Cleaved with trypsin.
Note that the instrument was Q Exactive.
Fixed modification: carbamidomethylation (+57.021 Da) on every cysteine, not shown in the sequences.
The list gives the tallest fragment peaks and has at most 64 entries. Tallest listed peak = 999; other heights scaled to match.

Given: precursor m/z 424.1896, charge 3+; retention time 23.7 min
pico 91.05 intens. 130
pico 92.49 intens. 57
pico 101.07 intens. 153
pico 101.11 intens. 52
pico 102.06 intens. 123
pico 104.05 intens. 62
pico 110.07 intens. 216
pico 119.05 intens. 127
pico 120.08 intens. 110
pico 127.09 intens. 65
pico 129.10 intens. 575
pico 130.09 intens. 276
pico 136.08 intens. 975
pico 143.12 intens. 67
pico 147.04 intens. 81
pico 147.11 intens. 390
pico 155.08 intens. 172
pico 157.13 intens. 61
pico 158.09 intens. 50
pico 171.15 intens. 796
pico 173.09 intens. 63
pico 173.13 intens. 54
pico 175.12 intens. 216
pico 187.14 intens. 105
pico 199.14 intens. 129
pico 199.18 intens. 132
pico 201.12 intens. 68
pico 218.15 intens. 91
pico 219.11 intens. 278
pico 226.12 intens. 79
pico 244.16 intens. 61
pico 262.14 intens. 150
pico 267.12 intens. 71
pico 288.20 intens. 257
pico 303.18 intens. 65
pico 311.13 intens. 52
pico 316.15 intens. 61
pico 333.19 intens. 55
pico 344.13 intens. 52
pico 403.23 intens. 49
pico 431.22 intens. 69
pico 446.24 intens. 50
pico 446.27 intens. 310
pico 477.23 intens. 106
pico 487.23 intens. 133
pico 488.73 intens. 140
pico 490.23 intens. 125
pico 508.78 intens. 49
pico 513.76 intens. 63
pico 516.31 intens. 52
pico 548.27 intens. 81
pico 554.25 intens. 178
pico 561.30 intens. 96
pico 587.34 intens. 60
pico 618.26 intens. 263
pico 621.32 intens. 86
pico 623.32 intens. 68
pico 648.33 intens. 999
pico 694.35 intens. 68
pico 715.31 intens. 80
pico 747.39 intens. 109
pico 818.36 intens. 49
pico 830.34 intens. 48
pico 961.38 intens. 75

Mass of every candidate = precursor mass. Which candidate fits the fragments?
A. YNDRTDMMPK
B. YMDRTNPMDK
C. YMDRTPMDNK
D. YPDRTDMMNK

Answer: B
Per candidate, the matched b and y ions number 4 for A, 6 for B, 4 for C and 2 for D.

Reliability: near certain, 99%
Identified fragments: 147.11: y1, 262.14: y2, 490.23: y4, 431.22: y7(2+), 488.73: y8(2+), 554.25: y9(2+), 129.10: y1-H2O, 130.09: y1-NH3, 267.12: a2, 344.13: PMD internal, 487.23: DRTN internal, 101.11: immonium K, 104.05: immonium M, 136.08: immonium Y